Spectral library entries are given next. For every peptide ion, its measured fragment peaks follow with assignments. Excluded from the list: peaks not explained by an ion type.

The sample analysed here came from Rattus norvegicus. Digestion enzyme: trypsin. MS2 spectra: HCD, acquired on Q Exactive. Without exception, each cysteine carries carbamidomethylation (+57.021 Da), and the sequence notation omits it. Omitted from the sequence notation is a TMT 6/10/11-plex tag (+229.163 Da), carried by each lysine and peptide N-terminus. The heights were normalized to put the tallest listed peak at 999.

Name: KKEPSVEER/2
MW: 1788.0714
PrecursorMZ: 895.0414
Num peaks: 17
175.119 477 y1
230.170 656 intact tag
304.161 596 y2
587.427 184 b1
629.408 90 b5++
716.356 999 y6
743.462 170 b7++
807.982 60 b8++
845.401 58 y7
886.035 237 parent-H2O++
886.527 512 parent-NH3++
916.684 60 a2
944.680 80 b2
1045.735 211 a3
1073.728 323 b3
1202.656 140 y8
1485.920 149 b7
Posterior probability: 99%